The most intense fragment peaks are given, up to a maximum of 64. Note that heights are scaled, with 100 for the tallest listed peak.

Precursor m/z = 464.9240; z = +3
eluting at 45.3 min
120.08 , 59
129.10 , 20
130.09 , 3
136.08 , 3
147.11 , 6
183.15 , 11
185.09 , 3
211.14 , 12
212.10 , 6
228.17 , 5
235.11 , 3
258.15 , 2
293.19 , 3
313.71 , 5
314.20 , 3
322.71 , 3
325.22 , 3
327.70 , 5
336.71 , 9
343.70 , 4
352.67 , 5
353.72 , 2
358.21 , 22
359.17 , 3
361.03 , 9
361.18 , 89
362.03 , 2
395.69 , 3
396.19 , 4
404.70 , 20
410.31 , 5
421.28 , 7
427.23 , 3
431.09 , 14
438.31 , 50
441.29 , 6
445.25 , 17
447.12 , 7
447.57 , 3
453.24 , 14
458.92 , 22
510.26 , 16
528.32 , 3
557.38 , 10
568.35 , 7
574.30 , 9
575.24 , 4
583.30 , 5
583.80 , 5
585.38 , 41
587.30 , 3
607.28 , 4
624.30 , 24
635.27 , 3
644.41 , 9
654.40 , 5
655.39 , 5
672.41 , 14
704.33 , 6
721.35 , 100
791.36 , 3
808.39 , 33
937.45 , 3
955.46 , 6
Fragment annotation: y1 147.11, y4 510.26, y5 624.30, y6 721.35, y6 2+ 361.18, y7 808.39, y7 2+ 404.70, y8 955.46, y10 2+ 583.30, b2 228.17, b3 325.22, b4 438.31, b5 585.38, b5 2+ 293.19, b6 672.41, b6 2+ 336.71, y1-H2O 129.10, y1-NH3 130.09, y2-H2O 258.15, y5-NH3 607.28, y6-NH3 704.33, y6-NH3 2+ 352.67, y7-NH3 791.36, y7-H2O 2+ 395.69, y7-NH3 2+ 396.19, y8-H2O 937.45, y10-H2O 2+ 574.30, b2-NH3 211.14, b4-NH3 421.28, b5-NH3 568.35, b6-H2O 654.40, b6-H2O 2+ 327.70, a4 410.31, a5 557.38, a6 644.41, precursor-H2O 3+ 458.92, SP internal 185.09, PN internal 212.10, FS internal 235.11, PLF internal 358.21, PNF internal 359.17, PLFS internal 445.25, PNFSE internal 575.24, imm F 120.08, y10 2+ iso1 583.80
Likeliest peptide: KVPLFSPNFSEK
Chance of being right: 0.99
Lower-ranked matches: nothing close
Modified residues: none
Elemental formula: C66H101N15O18
Intensity explained: 87%
Backbone bonds with an ion: 8 of 11
Protein: Zinc phosphodiesterase ELAC protein 2 (ELAC2, Q9BQ52)
Residues: 731-742
Taxon: Homo sapiens
Measured neutral mass: 1391.750 Da
Residues whose order the peaks leave open: K1-V2, F9-E11

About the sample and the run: This sample is of Homo sapiens origin. Fragmentation type: HCD.